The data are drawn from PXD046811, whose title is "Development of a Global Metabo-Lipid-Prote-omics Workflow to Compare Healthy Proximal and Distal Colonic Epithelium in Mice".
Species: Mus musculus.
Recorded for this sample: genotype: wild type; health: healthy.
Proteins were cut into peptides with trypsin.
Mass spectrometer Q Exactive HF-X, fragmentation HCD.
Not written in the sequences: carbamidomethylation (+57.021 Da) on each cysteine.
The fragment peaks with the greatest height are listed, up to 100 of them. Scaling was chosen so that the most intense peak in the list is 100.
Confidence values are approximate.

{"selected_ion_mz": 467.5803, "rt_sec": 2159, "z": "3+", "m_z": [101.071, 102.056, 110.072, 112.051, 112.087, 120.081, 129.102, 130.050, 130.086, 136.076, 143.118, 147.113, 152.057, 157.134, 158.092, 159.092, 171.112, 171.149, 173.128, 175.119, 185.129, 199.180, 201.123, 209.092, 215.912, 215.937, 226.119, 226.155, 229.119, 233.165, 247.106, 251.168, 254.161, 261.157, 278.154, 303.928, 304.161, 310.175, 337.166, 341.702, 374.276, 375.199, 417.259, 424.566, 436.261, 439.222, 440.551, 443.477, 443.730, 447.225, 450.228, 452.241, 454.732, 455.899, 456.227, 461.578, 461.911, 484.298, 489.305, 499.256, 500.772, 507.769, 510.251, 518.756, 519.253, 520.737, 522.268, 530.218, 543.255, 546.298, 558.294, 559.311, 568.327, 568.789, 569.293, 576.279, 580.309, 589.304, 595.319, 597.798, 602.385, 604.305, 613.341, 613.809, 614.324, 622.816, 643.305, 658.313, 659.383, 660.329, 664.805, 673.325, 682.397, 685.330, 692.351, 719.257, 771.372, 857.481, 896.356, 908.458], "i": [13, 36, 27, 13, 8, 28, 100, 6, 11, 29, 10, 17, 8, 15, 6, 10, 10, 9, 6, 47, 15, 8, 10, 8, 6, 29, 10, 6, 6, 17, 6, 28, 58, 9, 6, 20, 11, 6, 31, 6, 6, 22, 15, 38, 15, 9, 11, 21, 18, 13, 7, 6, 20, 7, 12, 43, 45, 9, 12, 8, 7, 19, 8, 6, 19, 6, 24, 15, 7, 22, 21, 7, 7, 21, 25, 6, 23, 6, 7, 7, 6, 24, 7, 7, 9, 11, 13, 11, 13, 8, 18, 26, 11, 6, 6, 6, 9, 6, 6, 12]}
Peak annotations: 175.119 is y1 +R; 251.168 is y4++ +GLR; 436.261 is y7++ +LQE; 500.772 is y8++ +E; 558.294 is y9++ +D; 424.566 is y10+++ +R; 530.218 is b4; 643.305 is b5 +L; 771.372 is b6 +Q; 613.809 is b10++; 158.092 is y1-NH3; 484.298 is y4-NH3; 613.341 is y5-NH3; 102.056 is a1; 461.578 is prec-H2O+++; 461.911 is prec-NH3+++; 101.071 is Imm-Q; 112.087 is Imm-R-NH3
Call: ERDELQEGLRR
Match confidence: 99%
Modified residues: none
Elemental formula: C56H97N21O21
Theoretical neutral mass: 1399.7168 Da
Precursor error: +1.6 ppm
Share of listed intensity explained: 24%
Protein match: Rab GTPase-binding effector protein 2 (Rabep2, Q91WG2)
Species: Mus musculus
Measured neutral mass: 1399.719 Da
Stretches of unproven order: G8-R10
Probable second peptide in the scan: WKHHPSIQPTLEGGKR/4 at m/z 468.51, with 417.259 is y4; 452.241 is b3; 546.298 is y5; 589.304 is b4; 659.383 is y6; 857.481 is y8